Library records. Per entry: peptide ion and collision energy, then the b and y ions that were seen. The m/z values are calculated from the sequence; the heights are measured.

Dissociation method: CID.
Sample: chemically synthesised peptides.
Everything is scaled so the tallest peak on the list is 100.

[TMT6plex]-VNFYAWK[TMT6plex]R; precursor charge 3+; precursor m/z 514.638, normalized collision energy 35
175.119 12 y_1
266.692 1 y_2^2+
329.239 9 b_1
359.732 4 y_3^2+
395.250 8 y_4^2+
443.282 16 b_2
476.782 4 y_5^2+
532.377 2 y_2
550.316 6 y_6^2+
590.350 52 b_3
607.338 43 y_7^2+
684.397 100 b_7^2+
718.456 2 y_3
753.413 19 b_4
789.493 2 y_4
824.450 20 b_5
952.557 1 y_5
1010.530 2 b_6
1213.668 1 y_7

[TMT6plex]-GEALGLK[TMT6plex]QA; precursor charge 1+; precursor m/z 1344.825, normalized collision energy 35
416.234 5 b_2
487.271 7 b_3
575.371 19 y_3
600.355 13 b_4
657.377 16 b_5
688.456 5 y_4
745.477 26 y_5
770.461 20 b_6
858.561 19 y_6
929.598 34 y_7
1058.641 10 y_8
1127.719 100 b_7
1255.777 99 b_8

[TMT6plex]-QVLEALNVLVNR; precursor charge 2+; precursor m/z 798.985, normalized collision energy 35
289.162 5 y_2
357.716 5 y_6^2+
358.229 82 b_1
388.230 8 y_3
457.297 63 b_2
501.314 17 y_4
514.298 2 y_9^2+
570.381 48 b_3
600.383 9 y_5
699.424 81 b_4
714.426 29 y_6
770.461 65 b_5
827.510 26 y_7
883.545 32 b_6
898.547 83 y_8
997.588 40 b_7
1027.589 66 y_9
1096.656 43 b_8
1140.674 100 y_10
1209.740 25 b_9
1239.742 91 y_11
1308.809 14 b_10
1422.852 17 b_11

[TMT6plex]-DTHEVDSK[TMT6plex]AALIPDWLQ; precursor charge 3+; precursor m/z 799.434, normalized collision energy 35
345.197 1 b_1
658.320 23 y_5
685.869 1 b_8^2+
721.388 2 b_9^2+
756.907 5 b_10^2+
771.404 6 y_6
813.449 23 b_11^2+
869.991 100 b_12^2+
926.442 2 b_6
976.030 8 y_15^2+
1026.562 2 y_9
1069.070 4 b_15^2+
1125.612 12 b_16^2+

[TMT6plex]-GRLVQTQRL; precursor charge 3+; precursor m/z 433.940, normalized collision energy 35
132.102 3 y_1
208.634 3 y_3^2+
222.150 37 b_2^2+
259.158 2 y_4^2+
278.692 5 b_3^2+
287.192 5 b_1
288.203 7 y_2
323.188 3 y_5^2+
328.226 5 b_4^2+
372.722 3 y_6^2+
416.262 19 y_3
442.779 17 b_6^2+
443.293 20 b_2
506.809 41 b_7^2+
507.314 100 y_8^2+
517.309 64 y_4
556.377 5 b_3
584.859 3 b_8^2+
645.368 39 y_5
655.445 2 b_4
744.436 10 y_6
857.520 5 y_7

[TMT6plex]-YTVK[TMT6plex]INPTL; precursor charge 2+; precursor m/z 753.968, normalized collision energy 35
330.202 6 y_3
393.234 8 b_1
444.245 2 y_4
475.807 29 b_4^2+
494.281 7 b_2
532.349 30 b_5^2+
589.371 100 b_6^2+
593.350 6 b_3
637.897 16 b_7^2+
688.421 30 b_8^2+
914.587 9 y_6
950.608 10 b_4
1013.656 5 y_7
1063.692 12 b_5
1114.703 12 y_8
1177.734 21 b_6

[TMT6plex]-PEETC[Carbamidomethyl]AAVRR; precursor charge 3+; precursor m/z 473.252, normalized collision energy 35
175.119 28 y_1
215.648 3 y_3^2+
251.166 4 y_4^2+
286.685 7 y_5^2+
327.223 3 b_1
331.220 7 y_2
366.700 9 y_6^2+
417.224 100 y_7^2+
430.288 16 y_3
456.266 49 b_2
481.745 12 y_8^2+
501.326 13 y_4
546.267 5 y_9^2+
572.363 11 y_5
585.308 66 b_3
622.319 97 b_9^2+
686.356 20 b_4
732.393 2 y_6
846.386 8 b_5
917.424 5 b_6
988.461 5 b_7
1087.529 3 b_8

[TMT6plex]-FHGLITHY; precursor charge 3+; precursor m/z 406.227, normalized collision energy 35
182.081 33 y_1
257.652 77 b_2^2+
267.140 4 y_4^2+
286.163 100 b_3^2+
319.140 17 y_2
323.682 3 y_5^2+
342.705 38 b_4^2+
352.192 96 y_6^2+
377.239 26 b_1
399.247 17 b_5^2+
420.188 23 y_3
420.722 12 y_7^2+
449.771 9 b_6^2+
514.298 27 b_2
518.300 26 b_7^2+
533.272 67 y_4
571.319 21 b_3
646.356 14 y_5
684.403 6 b_4
703.377 36 y_6
797.487 5 b_5
898.535 6 b_6

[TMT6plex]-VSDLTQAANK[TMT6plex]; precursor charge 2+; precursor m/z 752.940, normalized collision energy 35
329.239 16 b_1
376.276 18 y_1
416.271 9 b_2
490.319 20 y_2
531.298 100 b_3
561.356 26 y_3
632.393 27 y_4
644.382 20 b_4
745.429 11 b_5
760.451 9 y_5
861.499 27 y_6
873.488 20 b_6
944.525 24 b_7
974.583 83 y_7
1015.562 17 b_8
1089.610 11 y_8
1129.605 11 b_9
1176.642 36 y_9

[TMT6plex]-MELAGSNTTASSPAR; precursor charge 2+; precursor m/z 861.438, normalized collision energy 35
343.209 10 y_3
361.211 29 b_1
395.706 2 y_8^2+
430.241 8 y_4
490.253 100 b_2
517.273 16 y_5
588.310 13 y_6
603.337 64 b_3
674.374 65 b_4
689.358 14 y_7
731.396 22 b_5
790.405 17 y_8
818.428 18 b_6
904.448 16 y_9
932.471 13 b_7
991.480 19 y_10
1033.519 10 b_8
1048.502 93 y_11
1119.539 91 y_12
1134.566 13 b_9
1205.603 18 b_10
1232.623 73 y_13
1292.635 17 b_11
1361.666 62 y_14
1379.667 17 b_12
1476.720 1 b_13
1547.757 13 b_14

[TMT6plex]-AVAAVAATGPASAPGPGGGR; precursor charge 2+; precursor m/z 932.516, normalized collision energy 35
301.207 17 b_1
400.276 33 b_2
443.236 9 y_5
471.313 49 b_3
500.258 3 y_6
541.273 4 y_13^2+
542.350 82 b_4
597.310 54 y_7
641.418 80 b_5
668.347 15 y_8
712.456 74 b_6
755.379 13 y_9
782.416 3 y_19^2+
783.493 63 b_7
826.417 2 y_10
884.540 37 b_8
923.469 9 y_11
941.562 12 b_9
980.491 79 y_12
1038.615 1 b_10
1081.538 65 y_13
1109.652 9 b_11
1152.576 71 y_14
1196.684 10 b_12
1223.613 100 y_15
1267.721 11 b_13
1322.681 39 y_16
1393.718 29 y_17
1421.795 2 b_15
1464.755 35 y_18
1563.824 14 y_19
1689.912 2 b_19

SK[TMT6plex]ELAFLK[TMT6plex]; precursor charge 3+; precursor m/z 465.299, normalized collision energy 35
245.184 1 y_2^2+
318.718 42 y_3^2+
344.216 13 b_4^2+
354.236 13 y_4^2+
376.276 100 y_1
379.734 68 b_5^2+
410.778 3 y_5^2+
445.297 7 b_2
453.268 64 b_6^2+
489.360 54 y_2
509.810 86 b_7^2+
574.340 10 b_3
636.428 44 y_3
687.424 10 b_4
707.465 12 y_4
758.461 19 b_5
905.529 2 b_6

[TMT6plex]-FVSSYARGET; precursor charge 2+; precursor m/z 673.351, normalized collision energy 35
377.239 25 b_1
462.231 2 y_4
476.307 17 b_2
520.790 48 b_7^2+
533.268 3 y_5
549.301 8 b_8^2+
563.339 9 b_3
613.822 100 b_9^2+
650.371 12 b_4
696.331 4 y_6
783.363 8 y_7
813.434 19 b_5
870.395 30 y_8
884.472 22 b_6
969.464 32 y_9